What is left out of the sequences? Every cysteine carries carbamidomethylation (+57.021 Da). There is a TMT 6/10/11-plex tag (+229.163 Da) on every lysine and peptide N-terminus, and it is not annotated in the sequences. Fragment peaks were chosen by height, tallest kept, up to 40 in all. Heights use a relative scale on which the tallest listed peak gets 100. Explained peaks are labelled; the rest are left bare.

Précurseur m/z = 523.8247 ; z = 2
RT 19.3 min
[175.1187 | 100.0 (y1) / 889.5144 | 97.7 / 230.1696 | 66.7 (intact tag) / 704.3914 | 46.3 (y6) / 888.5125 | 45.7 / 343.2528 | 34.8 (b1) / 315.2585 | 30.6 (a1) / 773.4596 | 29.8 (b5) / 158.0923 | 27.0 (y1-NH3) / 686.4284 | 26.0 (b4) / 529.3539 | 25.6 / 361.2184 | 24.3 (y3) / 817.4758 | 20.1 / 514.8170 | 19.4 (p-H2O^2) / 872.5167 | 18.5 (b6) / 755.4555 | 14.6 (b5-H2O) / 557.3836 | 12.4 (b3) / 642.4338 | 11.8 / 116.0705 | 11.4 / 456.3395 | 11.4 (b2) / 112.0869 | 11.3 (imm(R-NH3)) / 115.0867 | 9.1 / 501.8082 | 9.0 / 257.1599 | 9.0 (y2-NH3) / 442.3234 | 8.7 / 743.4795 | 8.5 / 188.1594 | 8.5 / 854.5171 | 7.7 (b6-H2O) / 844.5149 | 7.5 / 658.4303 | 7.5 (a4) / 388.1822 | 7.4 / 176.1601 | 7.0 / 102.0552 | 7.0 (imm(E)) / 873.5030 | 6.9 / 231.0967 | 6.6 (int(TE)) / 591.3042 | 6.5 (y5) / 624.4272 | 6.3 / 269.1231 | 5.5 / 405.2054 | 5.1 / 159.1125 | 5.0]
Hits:
* LLTESVR, almost certain, 98%
Molecular formula: C43[13C]4H84N11[15N]O14
Calculated monoisotopic mass: 1045.6334 Da
Precursor mass error: +1.3 ppm

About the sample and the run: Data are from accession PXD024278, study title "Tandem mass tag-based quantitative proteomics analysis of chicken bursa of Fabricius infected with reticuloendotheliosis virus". The sample was prepared from Gallus gallus. Sample details: strain: specific-pathogen-free chicken; material: bursa of Fabricius; fraction: 5. The enzyme used for digestion was trypsin. Measured on Q Exactive Plus (HCD).